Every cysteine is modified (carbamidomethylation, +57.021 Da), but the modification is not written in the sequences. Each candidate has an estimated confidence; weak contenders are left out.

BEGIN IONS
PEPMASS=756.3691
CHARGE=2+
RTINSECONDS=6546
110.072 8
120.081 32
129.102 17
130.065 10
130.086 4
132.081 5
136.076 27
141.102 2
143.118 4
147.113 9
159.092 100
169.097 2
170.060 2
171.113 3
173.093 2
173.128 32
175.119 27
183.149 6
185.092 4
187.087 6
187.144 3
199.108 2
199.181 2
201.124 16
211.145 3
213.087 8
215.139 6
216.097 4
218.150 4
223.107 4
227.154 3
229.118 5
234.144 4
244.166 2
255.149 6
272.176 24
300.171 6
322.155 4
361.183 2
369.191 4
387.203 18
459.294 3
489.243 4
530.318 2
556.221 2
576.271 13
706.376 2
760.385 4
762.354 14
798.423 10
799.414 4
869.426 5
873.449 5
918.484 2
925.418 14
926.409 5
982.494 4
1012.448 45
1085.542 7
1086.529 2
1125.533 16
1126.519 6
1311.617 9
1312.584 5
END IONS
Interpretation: SIWISYWSQADR (confidence 99%)
Modifications: none
Formula: C70H98N18O20
Theoretical neutral mass: 1510.7205 Da
Precursor mass error: +2.1 ppm
Cleavages seen: 9 of 11
Identified fragments:
159.092,W immonium
1012.448,y8
173.128,a2
136.076,Y immonium
175.119,y1
272.176,IW-CO internal
387.203,b3
201.124,b2
1125.533,y9
762.354,y6
925.418,y7
576.271,y5
1311.617,y10
300.171,IW internal
369.191,b3-H2O
216.097,SQ internal
489.243,y4
361.183,y3

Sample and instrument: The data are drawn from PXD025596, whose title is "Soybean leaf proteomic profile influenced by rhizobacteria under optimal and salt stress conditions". Sample origin: Glycine max. Sample details: material: leaf; setting: growth chamber, vermiculite; time: 28 days after planting. Proteins were proteolysed with trypsin. The instrument was Q Exactive HF.